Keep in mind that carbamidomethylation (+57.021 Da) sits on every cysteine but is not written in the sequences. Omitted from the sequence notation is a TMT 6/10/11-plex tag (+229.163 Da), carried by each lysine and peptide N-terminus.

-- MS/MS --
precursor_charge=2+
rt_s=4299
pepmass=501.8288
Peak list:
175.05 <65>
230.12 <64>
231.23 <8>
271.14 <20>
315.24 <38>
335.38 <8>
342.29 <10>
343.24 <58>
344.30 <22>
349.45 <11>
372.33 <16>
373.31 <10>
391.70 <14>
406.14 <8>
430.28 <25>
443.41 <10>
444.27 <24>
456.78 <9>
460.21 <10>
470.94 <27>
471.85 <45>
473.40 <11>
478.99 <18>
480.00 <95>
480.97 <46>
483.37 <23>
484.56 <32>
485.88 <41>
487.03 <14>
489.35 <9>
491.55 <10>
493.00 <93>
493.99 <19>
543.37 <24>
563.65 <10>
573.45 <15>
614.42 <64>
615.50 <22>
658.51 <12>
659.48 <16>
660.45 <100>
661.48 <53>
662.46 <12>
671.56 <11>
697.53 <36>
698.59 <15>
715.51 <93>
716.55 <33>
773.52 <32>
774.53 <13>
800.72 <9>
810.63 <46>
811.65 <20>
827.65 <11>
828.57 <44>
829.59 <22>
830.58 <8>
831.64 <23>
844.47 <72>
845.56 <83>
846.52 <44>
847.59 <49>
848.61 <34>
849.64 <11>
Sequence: ISLATLR
P(correct): 0.99
Mods: only the fixed ones
Formula: C42[13C]4H84N11[15N]O12
Error: -0.6 ppm
Bonds covered: 6 of 6
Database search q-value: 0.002
Order taken from the database: none
Assigned peaks: 175.05 -> y1, 315.24 -> a1, 343.24 -> b1, 430.28 -> b2, 460.21 -> y4, 493.00 -> precursor-H2O²⁺, 543.37 -> b3, 573.45 -> y5, 614.42 -> b4, 615.50 -> b4 isotope, 660.45 -> y6, 661.48 -> y6 isotope, 715.51 -> b5, 716.55 -> b5 isotope, 828.57 -> b6, 829.59 -> b6 isotope

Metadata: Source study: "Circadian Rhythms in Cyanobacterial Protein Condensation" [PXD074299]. Origin (species): Synechococcus elongatus PCC 7942 = FACHB-805. Pellet and supernatant proteins chloroform-methanol extracted, trypsin digested, TMT labelled and fractionated; nano C18 Reprosil column, 180 min ACN gradient, Orbitrap Fusion Lumos DDA top20 HCD. Sample details: strain: PCC 7942; time: dusk; extract: soluble supernatant fraction. The peptides come from proteins digested with trypsin. The mass spectrometer used was Orbitrap Fusion Lumos, with CID as the fragmentation method. Fragments were measured at unit resolution, so match them within 0.5 m/z.